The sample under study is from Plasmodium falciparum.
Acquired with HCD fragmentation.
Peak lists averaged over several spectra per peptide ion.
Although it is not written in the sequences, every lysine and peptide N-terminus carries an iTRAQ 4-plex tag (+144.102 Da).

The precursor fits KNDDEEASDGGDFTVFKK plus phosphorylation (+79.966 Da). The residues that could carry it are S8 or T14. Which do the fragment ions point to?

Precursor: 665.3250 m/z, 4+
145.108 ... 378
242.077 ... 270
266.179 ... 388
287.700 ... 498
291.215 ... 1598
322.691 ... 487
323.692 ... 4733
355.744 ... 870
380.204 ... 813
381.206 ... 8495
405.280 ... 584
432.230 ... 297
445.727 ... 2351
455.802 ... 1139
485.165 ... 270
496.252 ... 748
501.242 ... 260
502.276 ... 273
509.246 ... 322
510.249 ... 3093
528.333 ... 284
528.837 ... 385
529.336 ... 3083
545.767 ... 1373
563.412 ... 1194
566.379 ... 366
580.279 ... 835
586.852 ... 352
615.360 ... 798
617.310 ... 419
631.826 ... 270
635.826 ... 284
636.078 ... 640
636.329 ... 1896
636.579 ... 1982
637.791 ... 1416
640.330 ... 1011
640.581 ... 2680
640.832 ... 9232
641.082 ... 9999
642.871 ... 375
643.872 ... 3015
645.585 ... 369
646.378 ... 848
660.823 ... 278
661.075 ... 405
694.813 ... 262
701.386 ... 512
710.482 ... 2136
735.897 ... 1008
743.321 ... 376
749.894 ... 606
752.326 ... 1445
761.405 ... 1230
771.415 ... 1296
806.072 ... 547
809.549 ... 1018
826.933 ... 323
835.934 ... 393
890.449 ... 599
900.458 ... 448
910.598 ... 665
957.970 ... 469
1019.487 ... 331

The position is S8, as in KNDDEEAS[Phospho]DGGDFTVFKK. y5++ at 455.802, y6++ at 529.336 and y9++ at 643.872 can be matched with the modification on S8, but not with it on T14.

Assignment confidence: very high
Matched peaks: 145.108 intact tag | 266.179 b2++ | 291.215 y1 | 323.692 b3++ | 355.744 y3++ | 381.206 b4++ | 405.280 y4++ | 445.727 b5++ | 455.802 y5++ | 501.242 b6-H2O++ | 510.249 b6++ | 529.336 y6++ | 545.767 b7++ | 563.412 y2 | 580.279 b8-H3PO4++ | 586.852 y7++ | 615.360 y8++ | 637.791 b9-H3PO4++ | 640.832 p-H3PO4++++ | 641.082 p-H3PO4++++ 13C | 643.872 y9++ | 646.378 b3 | 660.823 p-H2O++++ | 661.075 p-NH3++++ | 694.813 b11-H3PO4++ | 701.386 y10++ | 710.482 y3 | 735.897 y11-H3PO4++ | 752.326 b12-H3PO4++ | 761.405 b4 | 771.415 y12-H3PO4++ | 809.549 y4 | 835.934 y13-H3PO4++ | 890.449 b5 | 900.458 y14-H3PO4++ | 910.598 y5 | 957.970 y15-H3PO4++ | 1019.487 b6